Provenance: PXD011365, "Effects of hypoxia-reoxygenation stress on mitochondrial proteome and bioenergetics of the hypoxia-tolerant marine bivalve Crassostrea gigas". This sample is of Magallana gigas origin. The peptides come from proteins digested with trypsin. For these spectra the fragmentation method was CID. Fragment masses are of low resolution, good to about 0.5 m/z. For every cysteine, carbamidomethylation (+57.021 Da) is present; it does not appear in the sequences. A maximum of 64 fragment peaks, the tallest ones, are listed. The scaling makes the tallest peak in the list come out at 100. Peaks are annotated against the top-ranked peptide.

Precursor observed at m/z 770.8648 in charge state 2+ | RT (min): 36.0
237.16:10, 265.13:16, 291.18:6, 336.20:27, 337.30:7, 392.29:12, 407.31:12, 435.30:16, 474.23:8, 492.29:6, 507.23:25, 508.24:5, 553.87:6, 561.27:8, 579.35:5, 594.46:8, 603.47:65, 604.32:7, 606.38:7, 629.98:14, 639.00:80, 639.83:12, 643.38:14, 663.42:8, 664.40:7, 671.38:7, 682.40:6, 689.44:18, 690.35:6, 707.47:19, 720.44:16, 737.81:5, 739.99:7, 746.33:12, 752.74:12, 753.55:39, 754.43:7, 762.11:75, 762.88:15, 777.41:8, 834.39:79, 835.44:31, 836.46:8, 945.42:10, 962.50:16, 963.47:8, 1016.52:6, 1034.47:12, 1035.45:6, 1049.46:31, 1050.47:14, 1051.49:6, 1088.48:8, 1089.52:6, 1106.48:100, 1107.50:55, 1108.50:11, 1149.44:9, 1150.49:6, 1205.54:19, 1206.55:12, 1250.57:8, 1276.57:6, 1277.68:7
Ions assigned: {"y3": 291.18, "y4": 392.29, "y5": 507.23, "y6": 606.38, "y7": 663.42, "y9": 777.41, "y10": 834.39, "y11": 962.50, "y12": 1049.46, "y13": 1106.48, "y13 2+": 553.87, "y14": 1205.54, "y14 2+": 603.47, "y15": 1276.57, "y15 2+": 639.00, "b2": 265.13, "b3": 336.20, "b4": 435.30, "b5": 492.29, "b6": 579.35, "b7": 707.47, "b12": 1034.47, "b13": 1149.44, "b14": 1250.57, "y11-NH3": 945.42, "y13-H2O": 1088.48, "y14-H2O 2+": 594.46, "y15-H2O 2+": 629.98, "b5-H2O": 474.23, "b6-H2O": 561.27, "b7-H2O": 689.44, "b8-H2O": 746.33, "b12-H2O": 1016.52, "a2": 237.16, "a4": 407.31, "y8 or y16 2+": 720.44, "parent-H2O 2+": 762.11, "y5 13C": 508.24, "y10 13C": 835.44, "y11 13C": 963.47, "b12 13C": 1035.45, "y12 13C": 1050.47, "y13 13C": 1107.50, "b13 13C": 1150.49, "y14 13C": 1206.55}
Potential peptides:
* TYAVGSQGGGGVDTSGK	almost certain
Modified residues: none
Bond coverage: 12 of 16
Stretches of unproven order: T1-Y2, S15-K17